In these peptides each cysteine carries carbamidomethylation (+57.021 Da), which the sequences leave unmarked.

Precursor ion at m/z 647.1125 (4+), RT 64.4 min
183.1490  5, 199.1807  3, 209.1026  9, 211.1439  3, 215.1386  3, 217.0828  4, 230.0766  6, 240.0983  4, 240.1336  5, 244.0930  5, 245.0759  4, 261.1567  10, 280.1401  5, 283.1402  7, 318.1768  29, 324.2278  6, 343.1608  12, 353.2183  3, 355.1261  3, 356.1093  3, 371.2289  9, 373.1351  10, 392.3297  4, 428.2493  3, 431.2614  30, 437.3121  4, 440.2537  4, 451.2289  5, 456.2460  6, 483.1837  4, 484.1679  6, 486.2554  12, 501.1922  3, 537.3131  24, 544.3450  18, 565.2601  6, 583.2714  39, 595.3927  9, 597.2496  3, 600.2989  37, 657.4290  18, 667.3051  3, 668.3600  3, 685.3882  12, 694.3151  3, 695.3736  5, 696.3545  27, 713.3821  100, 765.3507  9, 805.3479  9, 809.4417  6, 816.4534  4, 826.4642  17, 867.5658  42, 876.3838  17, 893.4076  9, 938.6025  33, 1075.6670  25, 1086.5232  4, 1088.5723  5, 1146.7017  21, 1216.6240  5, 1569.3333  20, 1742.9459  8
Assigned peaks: 261.1567 y2 +NK, 318.1768 y3 +G, 431.2614 y4 +L, 544.3450 y5 +I, 657.4290 y6 +L, 867.5658 y8 +PI, 938.6025 y9 +A, 1075.6670 y10 +H, 1146.7017 y11 +A, 816.4534 y15++, 371.2289 b3 +KEL, 486.2554 b4 +D, 600.2989 b5 +N, 713.3821 b6 +L, 826.4642 b7 +L, 1742.9459 y16-NH3, 240.1336 b2-H2O, 353.2183 b3-H2O, 583.2714 b5-NH3, 695.3736 b6-H2O, 696.3545 b6-NH3, 809.4417 b7-NH3, 685.3882 a6, 183.1490 int(PI-CO), 209.1026 int(AH), 211.1439 int(PI), 217.0828 int(DE-CO), 230.0766 int(DN), 244.0930 int(QD), 245.0759 int(DE), 280.1401 int(AHA), 324.2278 int(PIL), 343.1608 int(LDN), 355.1261 int(QDE-H2O), 373.1351 int(QDE), 437.3121 int(PILI), 456.2460 int(LDNL), 501.1922 int(QDEQ)
Matches:
1. KELDNLLQDEQIAHAPILILGNK [very strong]
Formula: C115H193N31O36
Intensity explained: 77%
Species: Schistosoma mansoni
Precursor neutral mass: 2584.421 Da
Residues the ladder does not order: K1-L3, D9-I12, P16-I17, N22-K23

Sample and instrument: This one is from Schistosoma mansoni. Recorded for this sample: material: esophageal fragment; time: adult, 45 days after mouse infection. Protease: trypsin.